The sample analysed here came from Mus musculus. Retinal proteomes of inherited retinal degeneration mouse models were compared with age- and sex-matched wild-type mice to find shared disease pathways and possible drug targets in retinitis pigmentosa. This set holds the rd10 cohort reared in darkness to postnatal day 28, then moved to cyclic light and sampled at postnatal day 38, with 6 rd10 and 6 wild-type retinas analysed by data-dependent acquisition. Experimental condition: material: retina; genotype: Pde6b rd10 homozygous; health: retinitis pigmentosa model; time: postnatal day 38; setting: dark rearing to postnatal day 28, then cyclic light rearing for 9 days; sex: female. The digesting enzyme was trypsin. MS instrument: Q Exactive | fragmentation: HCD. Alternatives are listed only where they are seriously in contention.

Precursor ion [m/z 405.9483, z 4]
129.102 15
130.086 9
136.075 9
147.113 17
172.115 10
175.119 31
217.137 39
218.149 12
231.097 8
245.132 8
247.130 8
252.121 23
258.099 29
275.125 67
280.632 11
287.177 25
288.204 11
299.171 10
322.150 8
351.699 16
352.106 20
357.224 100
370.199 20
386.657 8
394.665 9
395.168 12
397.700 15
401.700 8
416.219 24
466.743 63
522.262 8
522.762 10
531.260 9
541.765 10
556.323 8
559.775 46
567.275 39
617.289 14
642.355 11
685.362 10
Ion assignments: y1+ (175.119); y2+ (288.204); y4++ (287.177); y5++ (351.699); y6++ (416.219); y7++ (466.743); y8++ (531.260); y9++ (559.775); y10++ (617.289); b2+ (275.125); b4++ (252.121); b5++ (280.632); y4-NH3+ (556.323); y5-NH3+ (685.362); y8-H2O++ (522.262); b3-H2O+ (370.199); a2+ (247.130); int(ET) (231.097); y8-H2O++ M+1 (522.762)
Rank 1: HHLDGETEEERIR
Reliability: very strong
Chemical formula: C66H105N23O25
Matched intensity: 51%
Bonds covered: 10 of 12
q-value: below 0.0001
Protein match: Glutathione S-transferase Mu 1 (Gstm1, P10649)
Position in protein: 84-96
Species: Mus musculus
Residues the ladder does not order: E10-R11